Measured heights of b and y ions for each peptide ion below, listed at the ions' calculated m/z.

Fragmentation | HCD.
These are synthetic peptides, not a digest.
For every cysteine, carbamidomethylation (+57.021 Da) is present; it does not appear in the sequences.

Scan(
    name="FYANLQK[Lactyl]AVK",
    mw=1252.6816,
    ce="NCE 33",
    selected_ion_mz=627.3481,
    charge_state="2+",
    productMz=np.array([147.113, 246.181, 311.139, 317.218, 517.334, 645.393, 758.477, 872.520, 943.557, 1106.620]),
    h=np.array([72, 14, 39, 13, 19, 23, 15, 49, 100, 13]),
    ann=["y1", "y2", "b2", "y3", "y4", "y5", "y6", "y7", "y8", "y9"]
)

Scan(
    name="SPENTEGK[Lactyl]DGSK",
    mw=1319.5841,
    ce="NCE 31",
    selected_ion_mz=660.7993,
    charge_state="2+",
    productMz=np.array([147.113, 185.092, 234.145, 291.166, 314.135, 406.193, 447.214, 529.225, 568.757, 606.309, 617.283, 658.268, 663.331, 792.373, 893.421, 915.405, 1007.464, 1136.507, 1174.486]),
    h=np.array([34, 59, 14, 28, 43, 20, 8, 9, 2, 2, 100, 2, 35, 39, 22, 4, 32, 53, 1]),
    ann=["y1", "b2", "y2", "y3", "b3", "y4", "y8 2+", "b5", "y10 2+", "y5", "y11 2+", "b6", "y6", "y7", "y8", "b8", "y9", "y10", "b11"]
)

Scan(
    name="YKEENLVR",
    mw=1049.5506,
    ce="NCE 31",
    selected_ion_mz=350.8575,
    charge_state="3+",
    productMz=np.array([175.119, 194.139, 211.108, 274.187, 275.629, 292.166, 387.271, 389.193, 421.208, 444.251, 501.314, 550.251, 630.357, 664.294, 759.400, 887.495]),
    h=np.array([100, 12, 5, 88, 1, 12, 26, 1, 3, 18, 24, 6, 6, 5, 6, 1]),
    ann=["y1", "y3 2+", "b3 2+", "y2", "b4 2+", "b2", "y3", "b6 2+", "b3", "y7 2+", "y4", "b4", "y5", "b5", "y6", "y7"]
)

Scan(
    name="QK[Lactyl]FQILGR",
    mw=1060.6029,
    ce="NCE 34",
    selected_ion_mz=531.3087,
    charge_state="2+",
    productMz=np.array([175.119, 232.140, 329.182, 345.224, 458.309, 476.250, 586.367, 717.393, 733.436, 933.552]),
    h=np.array([33, 31, 11, 35, 35, 8, 33, 2, 100, 11]),
    ann=["y1", "y2", "b2", "y3", "y4", "b3", "y5", "b5", "y6", "y7"]
)

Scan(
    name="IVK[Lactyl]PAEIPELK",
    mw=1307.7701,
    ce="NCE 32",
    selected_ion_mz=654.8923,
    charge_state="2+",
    productMz=np.array([147.113, 213.160, 260.197, 300.192, 355.708, 389.239, 412.250, 413.276, 448.758, 486.292, 510.329, 548.816, 599.376, 710.408, 728.419, 799.456, 896.509, 1096.625, 1195.693]),
    h=np.array([35, 12, 16, 6, 1, 2, 3, 38, 13, 61, 1, 28, 13, 7, 6, 9, 100, 14, 1]),
    ann=["y1", "b2", "y2", "y5 2+", "b6 2+", "y3", "b7 2+", "b3", "y8 2+", "y4", "b4", "y9 2+", "y5", "b6", "y6", "y7", "y8", "y9", "y10"]
)

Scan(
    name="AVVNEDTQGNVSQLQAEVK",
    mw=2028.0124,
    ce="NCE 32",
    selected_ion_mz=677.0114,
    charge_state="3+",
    productMz=np.array([147.113, 171.113, 246.181, 270.181, 375.224, 384.224, 446.261, 501.285, 513.267, 574.320, 628.294, 687.404, 729.341, 815.462, 880.427, 902.494, 914.421, 1001.563, 1028.464, 1115.605, 1127.533, 1172.627]),
    h=np.array([60, 59, 45, 19, 4, 2, 28, 5, 5, 30, 1, 29, 17, 16, 9, 100, 2, 16, 15, 4, 11, 3]),
    ann=["y1", "b2", "y2", "b3", "y3", "b4", "y4", "y9 2+", "b5", "y5", "b6", "y6", "b7", "y7", "y16 2+", "y8", "b9", "y9", "b10", "y10", "b11", "y11"]
)

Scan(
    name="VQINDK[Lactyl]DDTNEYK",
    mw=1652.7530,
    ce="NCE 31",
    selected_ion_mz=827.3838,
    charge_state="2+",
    productMz=np.array([147.113, 228.134, 310.176, 341.218, 385.172, 439.219, 442.685, 553.262, 570.288, 600.257, 608.278, 654.309, 713.820, 769.336, 770.404, 884.363, 885.431, 1000.458, 1084.479, 1199.506, 1313.549, 1426.633]),
    h=np.array([15, 100, 17, 14, 1, 1, 1, 12, 3, 6, 1, 18, 1, 13, 2, 11, 1, 1, 13, 7, 19, 23]),
    ann=["y1", "b2", "y2", "b3", "y6 2+", "y3", "y7 2+", "y4", "b5", "y9 2+", "b10 2+", "y5", "y11 2+", "y6", "b6", "y7", "b7", "b8", "y8", "y9", "y10", "y11"]
)

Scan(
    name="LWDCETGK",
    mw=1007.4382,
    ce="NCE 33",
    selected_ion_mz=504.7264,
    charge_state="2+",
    productMz=np.array([147.113, 204.134, 300.171, 305.182, 415.198, 434.225, 448.184, 594.255, 709.282, 895.361]),
    h=np.array([6, 13, 11, 27, 2, 8, 2, 27, 100, 49]),
    ann=["y1", "y2", "b2", "y3", "b3", "y4", "y7 2+", "y5", "y6", "y7"]
)